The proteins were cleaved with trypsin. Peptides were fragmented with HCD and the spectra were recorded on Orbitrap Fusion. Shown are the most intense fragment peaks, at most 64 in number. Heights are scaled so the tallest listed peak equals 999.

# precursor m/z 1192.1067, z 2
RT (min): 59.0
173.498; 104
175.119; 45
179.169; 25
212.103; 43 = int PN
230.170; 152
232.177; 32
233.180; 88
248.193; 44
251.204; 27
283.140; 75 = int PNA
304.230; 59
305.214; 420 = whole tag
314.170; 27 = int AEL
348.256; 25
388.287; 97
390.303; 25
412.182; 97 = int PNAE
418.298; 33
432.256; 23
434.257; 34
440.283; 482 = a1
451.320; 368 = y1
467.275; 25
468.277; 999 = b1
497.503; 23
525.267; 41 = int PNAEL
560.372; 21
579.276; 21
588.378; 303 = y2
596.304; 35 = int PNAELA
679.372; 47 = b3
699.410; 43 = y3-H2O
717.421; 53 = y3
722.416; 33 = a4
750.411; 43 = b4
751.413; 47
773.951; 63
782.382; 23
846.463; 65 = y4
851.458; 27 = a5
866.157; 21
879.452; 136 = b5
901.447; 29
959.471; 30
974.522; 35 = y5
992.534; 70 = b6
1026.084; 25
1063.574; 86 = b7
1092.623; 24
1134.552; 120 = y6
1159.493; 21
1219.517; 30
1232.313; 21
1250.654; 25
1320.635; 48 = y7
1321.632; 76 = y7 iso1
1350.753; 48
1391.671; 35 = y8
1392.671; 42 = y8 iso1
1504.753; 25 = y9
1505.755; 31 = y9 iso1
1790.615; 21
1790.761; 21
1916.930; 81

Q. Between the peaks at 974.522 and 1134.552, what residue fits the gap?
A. The difference is 160.030, which corresponds to cysteine (C) with carbamidomethylation, residue mass 160.031.

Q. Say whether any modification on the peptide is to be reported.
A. Yes. Reportable: a TMTpro tag on the N-terminus, carbamidomethylation on C9 and a TMTpro tag on K14.

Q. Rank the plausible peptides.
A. (tmtpro)-YPNAELAWC(cam)QEEHK(tmtpro), probability 99%